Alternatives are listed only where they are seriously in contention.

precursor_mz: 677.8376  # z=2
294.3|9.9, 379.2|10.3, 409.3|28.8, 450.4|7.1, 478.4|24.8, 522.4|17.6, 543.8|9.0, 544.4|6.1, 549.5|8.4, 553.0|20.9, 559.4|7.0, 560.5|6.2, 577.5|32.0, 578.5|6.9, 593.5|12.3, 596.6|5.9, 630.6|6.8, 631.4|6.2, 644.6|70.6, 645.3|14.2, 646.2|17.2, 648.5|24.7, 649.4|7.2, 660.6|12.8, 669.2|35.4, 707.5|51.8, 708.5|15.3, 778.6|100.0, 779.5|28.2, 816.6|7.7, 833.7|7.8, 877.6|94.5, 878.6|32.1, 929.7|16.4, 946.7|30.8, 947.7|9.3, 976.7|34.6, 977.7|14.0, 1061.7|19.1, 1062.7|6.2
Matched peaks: 294.3: y2+ +M(ox)K, 409.3: y3+ +D, 522.4: y4+ +L, 593.5: y5+ +A, 707.5: y6+ +N, 778.6: y7+ +A, 877.6: y8+ +V, 976.7: y9+ +V, 553.0: y10++ +Q, 596.6: y11++ +S, 379.2: b3+ +YSQ, 478.4: b4+ +V, 577.5: b5+ +V, 648.5: b6+ +A, 833.7: b8+ +NA, 946.7: b9+ +L, 1061.7: b10+ +D, 559.4: b5-H2O+, 630.6: b6-H2O+, 816.6: b8-NH3+, 929.7: b9-NH3+, 450.4: a4+, 549.5: a5+, 669.2: p-H2O++, 578.5: b5+ isotope, 649.4: b6+ isotope, 708.5: y6+ isotope, 779.5: y7+ isotope, 878.6: y8+ isotope, 947.7: b9+ isotope, 977.7: y9+ isotope, 1062.7: b10+ isotope
Best match: YSQVVANALDM(ox)K
Probability: 99%
Mods: oxidation on M11; Elemental formula: C58H95N15O20S; Precursor mass error: +0.6 ppm; Bonds covered: 10 of 11; Precursor neutral mass: 1353.661 Da; Residues whose order the peaks leave open: M11-K12

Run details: Source organism: Selaginella moellendorffii. The sample: run type: fraction series; material: green tissue; extract: native protein extract, size exclusion chromatography; fraction: SEC fraction 06. Proteolysis: trypsin. Measured on Orbitrap Fusion Lumos. Fragment m/z values are accurate only to about 0.5.